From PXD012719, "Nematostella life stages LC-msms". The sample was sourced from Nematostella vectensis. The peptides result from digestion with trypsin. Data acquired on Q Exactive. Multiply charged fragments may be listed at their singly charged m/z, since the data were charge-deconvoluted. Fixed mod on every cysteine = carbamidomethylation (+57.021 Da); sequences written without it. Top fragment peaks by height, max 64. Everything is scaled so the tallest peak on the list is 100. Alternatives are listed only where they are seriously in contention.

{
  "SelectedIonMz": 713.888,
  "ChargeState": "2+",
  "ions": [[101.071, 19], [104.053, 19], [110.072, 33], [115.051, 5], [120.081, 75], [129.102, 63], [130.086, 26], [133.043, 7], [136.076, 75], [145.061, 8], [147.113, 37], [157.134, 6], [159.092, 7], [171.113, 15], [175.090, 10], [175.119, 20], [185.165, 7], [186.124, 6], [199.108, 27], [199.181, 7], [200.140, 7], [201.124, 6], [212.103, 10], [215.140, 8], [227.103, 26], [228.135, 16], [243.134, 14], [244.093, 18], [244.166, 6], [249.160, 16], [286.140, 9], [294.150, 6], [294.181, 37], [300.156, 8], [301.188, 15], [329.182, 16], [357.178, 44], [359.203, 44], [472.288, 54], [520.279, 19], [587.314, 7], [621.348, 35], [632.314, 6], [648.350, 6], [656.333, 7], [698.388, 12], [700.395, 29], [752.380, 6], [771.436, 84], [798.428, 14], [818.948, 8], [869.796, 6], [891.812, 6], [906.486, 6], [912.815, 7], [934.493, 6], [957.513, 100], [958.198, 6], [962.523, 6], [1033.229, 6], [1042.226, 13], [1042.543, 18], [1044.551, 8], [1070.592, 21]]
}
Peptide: LGGELWALDIPSR (confidence 0.99)
Mods: none | Bond coverage: 10 of 12 | Observed mass: 1425.761 Da | Order not fixed by the main ion series: L1-G2, P11-S12
Peak labels:
imm. W	159.09
b2	171.11
y1	175.12
a3	200.14
b3	228.14
internal-GGE	244.09
internal-GEL	300.16
a4	329.18
b4	357.18
y3	359.20
y4	472.29
y5	587.31
b6	656.33
y6	700.40
y7	771.44
y8	957.51
y9	1070.59